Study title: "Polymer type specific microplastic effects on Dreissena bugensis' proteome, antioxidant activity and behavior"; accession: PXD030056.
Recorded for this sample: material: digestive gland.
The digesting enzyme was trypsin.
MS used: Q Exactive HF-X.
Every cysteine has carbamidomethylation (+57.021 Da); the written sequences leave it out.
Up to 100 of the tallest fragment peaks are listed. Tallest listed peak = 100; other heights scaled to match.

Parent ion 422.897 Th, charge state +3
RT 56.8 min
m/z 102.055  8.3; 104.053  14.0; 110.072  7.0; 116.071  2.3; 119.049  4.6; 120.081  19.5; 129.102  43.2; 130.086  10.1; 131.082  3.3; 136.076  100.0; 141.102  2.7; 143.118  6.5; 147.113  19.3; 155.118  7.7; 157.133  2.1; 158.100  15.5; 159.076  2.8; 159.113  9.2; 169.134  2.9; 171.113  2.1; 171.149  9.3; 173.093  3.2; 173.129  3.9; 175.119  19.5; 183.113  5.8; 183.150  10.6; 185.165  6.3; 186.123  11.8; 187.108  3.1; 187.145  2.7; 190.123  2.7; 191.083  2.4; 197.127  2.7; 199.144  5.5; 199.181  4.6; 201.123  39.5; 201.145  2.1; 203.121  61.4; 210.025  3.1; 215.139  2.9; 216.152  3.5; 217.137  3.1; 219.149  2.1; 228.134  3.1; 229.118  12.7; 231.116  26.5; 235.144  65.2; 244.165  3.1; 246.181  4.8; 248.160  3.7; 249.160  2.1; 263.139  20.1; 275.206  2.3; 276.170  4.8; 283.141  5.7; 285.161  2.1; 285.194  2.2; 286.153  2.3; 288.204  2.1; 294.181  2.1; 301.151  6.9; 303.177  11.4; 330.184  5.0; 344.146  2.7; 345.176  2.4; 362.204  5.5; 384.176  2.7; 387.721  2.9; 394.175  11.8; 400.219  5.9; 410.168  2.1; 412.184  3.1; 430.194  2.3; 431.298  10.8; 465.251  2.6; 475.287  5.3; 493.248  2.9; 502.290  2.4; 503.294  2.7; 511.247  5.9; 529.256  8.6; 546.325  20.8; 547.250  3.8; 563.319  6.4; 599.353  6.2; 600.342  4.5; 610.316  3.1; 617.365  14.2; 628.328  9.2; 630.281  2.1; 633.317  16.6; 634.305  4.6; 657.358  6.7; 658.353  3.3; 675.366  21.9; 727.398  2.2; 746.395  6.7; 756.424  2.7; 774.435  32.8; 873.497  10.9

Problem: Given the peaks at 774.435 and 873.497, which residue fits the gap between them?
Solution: The residue matching the gap of 99.062 is valine (V), residue mass 99.068.

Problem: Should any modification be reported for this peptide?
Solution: None to report.

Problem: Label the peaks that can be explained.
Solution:
147.113,y1 +K
246.181,y2 +V
431.298,y4 +GK
216.152,y4(2+)
546.325,y5 +D
675.366,y6 +E
774.435,y7 +V
387.721,y7(2+)
873.497,y8 +V
263.139,b2 +YV
394.175,b3 +M
493.248,b4 +V
129.102,y1-H2O
130.086,y1-NH3
657.358,y6-H2O
756.424,y7-H2O
235.144,a2
465.251,a4
285.194,GKV internal
301.151,DGK internal
330.184,VMV internal
344.146,VED internal
400.219,DGKV internal
430.194,EDGK internal
102.055,immonium E
104.053,immonium M
136.076,immonium Y

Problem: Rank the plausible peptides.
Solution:
1. YVMVVEDGKVK	confident